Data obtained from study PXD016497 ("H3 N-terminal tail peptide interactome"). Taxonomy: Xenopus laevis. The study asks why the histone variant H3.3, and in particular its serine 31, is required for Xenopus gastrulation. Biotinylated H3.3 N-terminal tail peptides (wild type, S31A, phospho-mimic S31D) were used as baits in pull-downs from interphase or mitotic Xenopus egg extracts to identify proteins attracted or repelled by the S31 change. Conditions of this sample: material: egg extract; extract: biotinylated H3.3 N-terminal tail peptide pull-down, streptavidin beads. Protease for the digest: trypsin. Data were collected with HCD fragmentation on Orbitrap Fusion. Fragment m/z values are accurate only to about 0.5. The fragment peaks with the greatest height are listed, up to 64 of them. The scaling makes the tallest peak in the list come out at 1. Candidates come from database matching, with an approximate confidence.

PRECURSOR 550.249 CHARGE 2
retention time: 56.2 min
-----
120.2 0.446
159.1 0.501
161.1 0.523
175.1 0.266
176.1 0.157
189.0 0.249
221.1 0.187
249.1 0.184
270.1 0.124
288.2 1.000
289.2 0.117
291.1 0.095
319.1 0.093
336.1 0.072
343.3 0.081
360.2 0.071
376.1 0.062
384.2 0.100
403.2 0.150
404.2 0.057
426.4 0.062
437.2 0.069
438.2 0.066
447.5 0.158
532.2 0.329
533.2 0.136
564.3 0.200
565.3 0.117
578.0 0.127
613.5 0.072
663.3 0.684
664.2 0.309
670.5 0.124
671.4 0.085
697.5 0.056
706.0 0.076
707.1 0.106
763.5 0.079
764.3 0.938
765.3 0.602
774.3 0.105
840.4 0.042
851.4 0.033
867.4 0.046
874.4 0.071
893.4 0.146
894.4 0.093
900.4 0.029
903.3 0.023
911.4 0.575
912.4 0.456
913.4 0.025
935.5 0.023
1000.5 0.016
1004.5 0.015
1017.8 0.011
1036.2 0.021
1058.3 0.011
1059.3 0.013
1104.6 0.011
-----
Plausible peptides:
- GMFTMEDLR (very strong, 99%)
Mods: none; Chemical formula: C46H74N12O15S2; Matched intensity: 63%; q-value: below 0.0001; Measured neutral mass: 1098.483 Da; Order not fixed by the main ion series: G1-M2
What each peak is:
120.2 → Imm-F
161.1 → a2
175.1 → y1
189.0 → b2
270.1 → y2-H2O
288.2 → y2
319.1 → b3-NH3
336.1 → b3
403.2 → y3
404.2 → y3 isotope
437.2 → b4
532.2 → y4
533.2 → y4 isotope
663.3 → y5
664.2 → y5 isotope
764.3 → y6
765.3 → y6 isotope
893.4 → y7-H2O
911.4 → y7